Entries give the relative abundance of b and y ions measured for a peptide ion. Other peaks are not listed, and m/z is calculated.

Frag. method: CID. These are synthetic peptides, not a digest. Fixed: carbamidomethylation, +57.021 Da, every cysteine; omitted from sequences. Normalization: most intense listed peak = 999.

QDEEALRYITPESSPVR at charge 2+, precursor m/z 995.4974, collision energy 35
mass:371.240 int:20 assignment:y(3)
mass:373.135 int:5 assignment:b(3)
mass:458.272 int:18 assignment:y(4)
mass:493.269 int:4 assignment:y(9)++
mass:502.178 int:6 assignment:b(4)
mass:503.235 int:3 assignment:b(8)++
mass:545.304 int:299 assignment:y(5)
mass:559.777 int:3 assignment:b(9)++
mass:573.215 int:5 assignment:b(5)
mass:610.301 int:3 assignment:b(10)++
mass:652.852 int:28 assignment:y(11)++
mass:674.347 int:8 assignment:y(6)
mass:686.299 int:4 assignment:b(6)
mass:709.394 int:23 assignment:y(12)++
mass:723.349 int:15 assignment:b(12)++
mass:744.912 int:353 assignment:y(13)++
mass:771.400 int:213 assignment:y(7)
mass:809.433 int:342 assignment:y(14)++
mass:810.381 int:63 assignment:b(14)++
mass:842.400 int:42 assignment:b(7)
mass:858.907 int:15 assignment:b(15)++
mass:872.447 int:125 assignment:y(8)
mass:873.955 int:999 assignment:y(15)++
mass:908.442 int:14 assignment:b(16)++
mass:931.468 int:59 assignment:y(16)++
mass:985.531 int:23 assignment:y(9)
mass:1005.464 int:12 assignment:b(8)
mass:1118.548 int:54 assignment:b(9)
mass:1148.595 int:165 assignment:y(10)
mass:1219.595 int:63 assignment:b(10)
mass:1304.696 int:6 assignment:y(11)
mass:1316.648 int:10 assignment:b(11)
mass:1417.780 int:11 assignment:y(12)
mass:1445.691 int:132 assignment:b(12)
mass:1488.817 int:5 assignment:y(13)
mass:1532.723 int:10 assignment:b(13)
mass:1617.859 int:2 assignment:y(14)
mass:1619.755 int:20 assignment:b(14)
mass:1716.807 int:1 assignment:b(15)
mass:1746.902 int:1 assignment:y(15)
mass:1815.876 int:36 assignment:b(16)

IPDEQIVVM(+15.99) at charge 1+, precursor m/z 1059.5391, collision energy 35
mass:326.171 int:9 assignment:b(3)
mass:364.190 int:8 assignment:y(3)
mass:455.214 int:23 assignment:b(4)
mass:477.274 int:23 assignment:y(4)
mass:583.272 int:465 assignment:b(5)
mass:605.333 int:22 assignment:y(5)
mass:696.356 int:433 assignment:b(6)
mass:734.375 int:16 assignment:y(6)
mass:795.425 int:745 assignment:b(7)
mass:849.402 int:42 assignment:y(7)
mass:894.493 int:999 assignment:b(8)
mass:946.455 int:51 assignment:y(8)

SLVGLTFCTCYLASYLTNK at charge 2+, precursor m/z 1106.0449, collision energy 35
mass:357.213 int:24 assignment:b(4)
mass:362.203 int:139 assignment:y(3)
mass:470.297 int:97 assignment:b(5)
mass:475.287 int:238 assignment:y(4)
mass:571.345 int:115 assignment:b(6)
mass:638.351 int:311 assignment:y(5)
mass:667.326 int:10 assignment:y(11)++
mass:718.413 int:87 assignment:b(7)
mass:725.383 int:789 assignment:y(6)
mass:747.342 int:52 assignment:y(12)++
mass:796.420 int:790 assignment:y(7)
mass:820.876 int:30 assignment:y(13)++
mass:871.400 int:102 assignment:y(14)++
mass:878.444 int:107 assignment:b(8)
mass:909.504 int:387 assignment:y(8)
mass:927.942 int:60 assignment:y(15)++
mass:956.453 int:428 assignment:y(16)++
mass:979.492 int:82 assignment:b(9)
mass:1005.987 int:765 assignment:y(17)++
mass:1062.529 int:84 assignment:y(18)++
mass:1072.567 int:367 assignment:y(9)
mass:1139.522 int:58 assignment:b(10)
mass:1232.598 int:452 assignment:y(10)
mass:1302.586 int:109 assignment:b(11)
mass:1333.646 int:650 assignment:y(11)
mass:1415.670 int:222 assignment:b(12)
mass:1486.707 int:223 assignment:b(13)
mass:1493.676 int:999 assignment:y(12)
mass:1573.739 int:125 assignment:b(14)
mass:1640.745 int:778 assignment:y(13)
mass:1736.802 int:77 assignment:b(15)
mass:1741.792 int:743 assignment:y(14)
mass:1849.886 int:127 assignment:b(16)
mass:1854.876 int:46 assignment:y(15)
mass:1911.898 int:92 assignment:y(16)
mass:1950.934 int:40 assignment:b(17)

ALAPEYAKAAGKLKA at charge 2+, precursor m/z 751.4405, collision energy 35
mass:218.150 int:12 assignment:y(2)
mass:256.166 int:23 assignment:b(3)
mass:329.716 int:6 assignment:y(7)++
mass:331.234 int:39 assignment:y(3)
mass:353.218 int:12 assignment:b(4)
mass:429.282 int:7 assignment:y(9)++
mass:458.250 int:106 assignment:b(9)++
mass:459.329 int:53 assignment:y(4)
mass:482.261 int:11 assignment:b(5)
mass:510.814 int:43 assignment:y(10)++
mass:516.350 int:76 assignment:y(5)
mass:522.280 int:10 assignment:b(11)++
mass:575.335 int:52 assignment:y(11)++
mass:586.327 int:34 assignment:b(12)++
mass:587.388 int:92 assignment:y(6)
mass:623.861 int:999 assignment:y(12)++
mass:642.869 int:110 assignment:b(13)++
mass:645.324 int:126 assignment:b(6)
mass:658.425 int:104 assignment:y(7)
mass:659.380 int:513 assignment:y(13)++
mass:706.917 int:581 assignment:b(14)++
mass:715.922 int:218 assignment:y(14)++
mass:716.361 int:218 assignment:b(7)
mass:786.520 int:92 assignment:y(8)
mass:844.456 int:20 assignment:b(8)
mass:857.557 int:97 assignment:y(9)
mass:915.493 int:50 assignment:b(9)
mass:986.531 int:87 assignment:b(10)
mass:1020.620 int:76 assignment:y(10)
mass:1043.552 int:31 assignment:b(11)
mass:1149.663 int:24 assignment:y(11)
mass:1171.647 int:99 assignment:b(12)
mass:1246.715 int:176 assignment:y(12)
mass:1284.731 int:94 assignment:b(13)
mass:1317.753 int:33 assignment:y(13)